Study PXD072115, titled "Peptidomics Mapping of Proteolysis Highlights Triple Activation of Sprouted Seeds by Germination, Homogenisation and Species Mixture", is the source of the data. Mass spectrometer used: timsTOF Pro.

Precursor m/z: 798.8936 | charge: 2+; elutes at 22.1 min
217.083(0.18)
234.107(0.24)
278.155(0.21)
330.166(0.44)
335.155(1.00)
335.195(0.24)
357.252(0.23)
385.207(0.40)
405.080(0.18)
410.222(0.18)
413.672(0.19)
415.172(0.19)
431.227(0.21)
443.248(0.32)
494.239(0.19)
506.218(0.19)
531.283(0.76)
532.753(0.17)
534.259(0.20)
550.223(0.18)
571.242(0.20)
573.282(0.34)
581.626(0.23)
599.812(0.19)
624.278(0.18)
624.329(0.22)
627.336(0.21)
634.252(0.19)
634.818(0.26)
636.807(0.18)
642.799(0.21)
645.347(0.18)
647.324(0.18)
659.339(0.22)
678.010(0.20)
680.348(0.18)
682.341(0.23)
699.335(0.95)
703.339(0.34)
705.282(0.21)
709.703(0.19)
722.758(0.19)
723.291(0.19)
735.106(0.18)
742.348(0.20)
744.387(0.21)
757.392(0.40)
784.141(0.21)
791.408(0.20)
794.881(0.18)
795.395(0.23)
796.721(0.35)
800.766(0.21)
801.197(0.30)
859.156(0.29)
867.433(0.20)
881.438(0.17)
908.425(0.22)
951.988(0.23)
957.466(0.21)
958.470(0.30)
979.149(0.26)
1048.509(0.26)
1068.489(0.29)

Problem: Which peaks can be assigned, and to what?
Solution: 217.083 is b2, 234.107 is y2, 330.166 is b3, 335.155 is y3, 385.207 is PVTS internal, 443.248 is b4, 531.283 is y5, 573.282 is b11-H2O(2+), 682.341 is b13(2+), 699.335 is y7-NH3, 744.387 is b7, 881.438 is b8, 1048.509 is b10-H2O

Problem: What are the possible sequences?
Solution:
  ESLITEAHNAPVTSQ 98%

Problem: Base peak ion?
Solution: m/z 335.155 is labelled y3, which refers to the last 3 residues (TSQ), charge 1+.